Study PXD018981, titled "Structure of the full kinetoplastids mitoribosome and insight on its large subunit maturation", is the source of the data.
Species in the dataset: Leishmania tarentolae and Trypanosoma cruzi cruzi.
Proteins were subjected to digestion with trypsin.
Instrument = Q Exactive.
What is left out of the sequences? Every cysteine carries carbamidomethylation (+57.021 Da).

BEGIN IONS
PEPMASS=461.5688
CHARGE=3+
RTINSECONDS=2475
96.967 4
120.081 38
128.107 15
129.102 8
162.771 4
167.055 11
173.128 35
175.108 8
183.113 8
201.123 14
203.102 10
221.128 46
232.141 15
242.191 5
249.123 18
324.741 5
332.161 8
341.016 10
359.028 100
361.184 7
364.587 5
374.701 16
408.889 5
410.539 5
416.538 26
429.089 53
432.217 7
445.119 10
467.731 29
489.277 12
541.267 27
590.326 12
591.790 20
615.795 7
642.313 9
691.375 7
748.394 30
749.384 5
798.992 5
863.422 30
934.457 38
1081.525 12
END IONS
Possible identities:
* VTTFADGTTKEGR: 0.99
Elemental formula: C58H95N17O22 | Monoisotopic mass: 1381.6838 Da | Mass error: +0.6 ppm | Bond coverage: 11 of 12 | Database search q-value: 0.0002 | Neutral mass: 1381.685 Da | Order not fixed by the main ion series: G12-R13
Peak labels: {"imm(F)": 120.081, "a2": 173.128, "int TT-28": 175.108, "b2-18": 183.113, "b2": 201.123, "int TT": 203.102, "int TF-28": 221.128, "y2": 232.141, "int TF": 249.123, "y3": 361.184, "y7^2+": 374.701, "y8^2+": 432.217, "y9^2+": 467.731, "y4": 489.277, "y10^2+": 541.267, "y5": 590.326, "y11^2+": 591.790, "y12^2+": 642.313, "y6": 691.375, "y7": 748.394, "y8": 863.422, "y9": 934.457, "y10": 1081.525}